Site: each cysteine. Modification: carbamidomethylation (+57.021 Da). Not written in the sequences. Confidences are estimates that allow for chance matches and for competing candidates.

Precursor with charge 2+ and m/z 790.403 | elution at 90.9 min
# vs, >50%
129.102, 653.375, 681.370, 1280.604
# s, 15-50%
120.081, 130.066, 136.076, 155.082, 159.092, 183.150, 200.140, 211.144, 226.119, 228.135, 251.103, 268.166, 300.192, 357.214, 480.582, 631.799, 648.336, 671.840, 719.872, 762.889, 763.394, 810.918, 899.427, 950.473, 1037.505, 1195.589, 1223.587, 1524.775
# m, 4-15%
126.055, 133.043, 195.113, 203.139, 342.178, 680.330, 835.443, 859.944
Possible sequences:
  DRAGPALPGDSWGPLA - 90%
Formula: C70H106N20O22 | Monoisotopic mass: 1578.7791 Da | Matched intensity: 60% | Protein: Uncharacterized protein LOC113496134 (LOC113496134, A0A7E5VRY9) | Species: Trichoplusia ni | Neutral mass: 1578.791 Da
Fragment matches:
internal-GP 155.08
Imm-W 159.09
internal-LP-CO 183.15
y2+ 203.14
internal-LP 211.14
internal-AGP 226.12
internal-LPG 268.17
y3+ 300.19
y4+ 357.21
b13-H2O++ 631.80
a7+ 653.38
b14-H2O++ 680.33
b7+ 681.37
b9+ 835.44
y9+ 899.43
b10+ 950.47
b11+ 1037.51
a12+ 1195.59
b12+ 1223.59
b13+ 1280.60

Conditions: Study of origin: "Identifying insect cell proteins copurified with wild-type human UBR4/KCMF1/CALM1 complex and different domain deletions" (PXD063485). Organism: Trichoplusia ni. Experimental condition: strain: High Five cells; material: purified recombinant human UBR4/KCMF1/CALM1 complex with copurified insect proteins; extract: HisTrap affinity and size-exclusion purification. The digest was prepared with Asp-N. How were the spectra acquired? On Orbitrap Exploris 480, using HCD.